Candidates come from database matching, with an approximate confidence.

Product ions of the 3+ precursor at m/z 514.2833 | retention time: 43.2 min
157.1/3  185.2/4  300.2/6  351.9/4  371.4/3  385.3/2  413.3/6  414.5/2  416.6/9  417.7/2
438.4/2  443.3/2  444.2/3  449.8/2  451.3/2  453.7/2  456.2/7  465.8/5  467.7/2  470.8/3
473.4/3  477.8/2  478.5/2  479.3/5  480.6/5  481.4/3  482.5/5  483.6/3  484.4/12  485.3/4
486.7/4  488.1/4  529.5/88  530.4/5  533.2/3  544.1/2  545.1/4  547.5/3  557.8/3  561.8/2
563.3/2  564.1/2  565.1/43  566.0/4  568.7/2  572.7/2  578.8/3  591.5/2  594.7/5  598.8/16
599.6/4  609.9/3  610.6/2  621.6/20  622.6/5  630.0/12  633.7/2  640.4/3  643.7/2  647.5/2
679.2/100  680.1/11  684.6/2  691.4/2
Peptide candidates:
1) ALDLAPGQVQHHVR (prob. 90%)
Chemical formula: C67H109N23O19 | Error: +0.7 ppm | Intensity explained: 58% | Bonds covered: 4 of 13 | From protein: Winged helix-turn-helix transcriptional regulator (FQA18_15905, A0A558G7F8) | Residues: 26-39 | Species: Haloferax volcanii | Measured neutral mass: 1539.828 Da
What each peak is: 679.2 [y12++], 529.5 [y9++], 565.1 [y10++], 621.6 [y11++], 484.4 [b5+], 413.3 [b4+], 300.2 [b3+], 185.2 [b2+], 485.3 [b5+ 13C]

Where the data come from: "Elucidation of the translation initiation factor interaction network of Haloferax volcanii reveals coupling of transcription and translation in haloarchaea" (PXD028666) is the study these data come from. Source organism: Haloferax volcanii. Nickel-chelating Sepharose affinity eluates dialyzed, trypsin digested, C18 desalted; nanoLC on 50 cm C18 column, Orbitrap Velos Pro, data-dependent CID or HCD MS/MS; Proteome Discoverer SEQUEST search. The sample: material: cytoplasmic extract, nickel affinity eluate; extract: His6-tag co-affinity isolation, tryptic digest. Peptides were generated by digestion with trypsin. Fragmentation was carried out by CID, with LTQ Orbitrap Velos as the instrument. The fragment scans are low resolution (about ±0.5 m/z).